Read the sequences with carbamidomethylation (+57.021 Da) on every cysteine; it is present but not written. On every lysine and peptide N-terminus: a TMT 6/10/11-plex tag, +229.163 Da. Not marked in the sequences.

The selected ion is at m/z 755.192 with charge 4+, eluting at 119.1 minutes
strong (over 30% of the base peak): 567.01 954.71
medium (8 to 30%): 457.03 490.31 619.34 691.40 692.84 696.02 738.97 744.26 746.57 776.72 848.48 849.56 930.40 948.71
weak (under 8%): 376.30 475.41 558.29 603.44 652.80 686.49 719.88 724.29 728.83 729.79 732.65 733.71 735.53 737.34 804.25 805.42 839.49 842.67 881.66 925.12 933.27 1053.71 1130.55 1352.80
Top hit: GLTTRPGSGLTNIKTEEISEVK, 0.99
Modifications: only the fixed ones; Chemical formula: C123[13C]12H232N31[15N]3O42; Calculated mass: 3016.7377 Da; Intensity explained: 31%; Backbone bonds with an ion: 10 of 21; Protein: Amyloid-beta precursor protein (APP, P05067); Protein positions: 649-670; Taxon: Homo sapiens; Measured neutral mass: 3016.739 Da
Interpreted peaks:
ion	m/z
y(1)	376.30
y(2)	475.41
y(4)	691.40
y(12) 2+	925.12
y(15) 2+	1053.71
y(17) 2+	1130.55
b(7) 2+	457.03
b(12) 2+	692.84
b(14) 3+	619.34
b(16) 3+	696.02
b(17) 3+	738.97
b(18) 3+	776.72
b(20) 3+	848.48

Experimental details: organism=Homo sapiens. Experimental condition: run type: fraction series; material: hiPSC-derived pancreatic endocrine cells and adult pancreatic islets (mixed in TMT pool); extract: basic pH reversed-phase peptide fraction. Proteins were proteolysed with trypsin. Mass spectrometer Orbitrap Fusion, fragmentation CID. Fragment m/z values are accurate only to about 0.5.